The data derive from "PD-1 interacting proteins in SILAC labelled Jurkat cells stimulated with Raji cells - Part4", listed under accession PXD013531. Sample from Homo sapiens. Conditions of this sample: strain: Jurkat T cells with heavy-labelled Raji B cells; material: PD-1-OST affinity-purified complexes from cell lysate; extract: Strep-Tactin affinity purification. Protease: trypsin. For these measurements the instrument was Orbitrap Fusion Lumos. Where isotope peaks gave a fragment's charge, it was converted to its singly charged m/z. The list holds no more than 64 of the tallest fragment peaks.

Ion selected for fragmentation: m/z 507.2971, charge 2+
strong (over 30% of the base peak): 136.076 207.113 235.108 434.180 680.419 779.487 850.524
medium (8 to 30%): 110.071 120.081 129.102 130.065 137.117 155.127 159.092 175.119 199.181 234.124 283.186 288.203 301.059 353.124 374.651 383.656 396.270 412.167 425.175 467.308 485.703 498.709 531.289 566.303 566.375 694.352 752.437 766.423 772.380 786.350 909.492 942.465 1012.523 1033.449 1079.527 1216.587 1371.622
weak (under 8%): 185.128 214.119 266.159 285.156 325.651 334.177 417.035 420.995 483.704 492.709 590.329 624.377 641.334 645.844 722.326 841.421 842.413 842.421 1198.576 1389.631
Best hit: YAVNVALQK(+8)
Reliability: 0.99
Mods: a heavy SILAC label on K9 | Elemental formula: C40[13C]6H76N10[15N]2O13 | Precursor error: -0.0 ppm | Matched intensity: 47% | Bond coverage: 8 of 8 | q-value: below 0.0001 | Neutral mass: 1012.580 Da
Interpreted peaks: {"155.127": "y1", "283.186": "y2", "396.270": "y3", "467.308": "y4", "566.375": "y5", "680.419": "y6", "779.487": "y7", "850.524": "y8", "235.108": "b2", "334.177": "b3", "137.117": "y1-H2O", "266.159": "y2-NH3", "207.113": "a2", "185.128": "int. AL", "214.119": "int. VN", "285.156": "int. AVN", "136.076": "Y immonium"}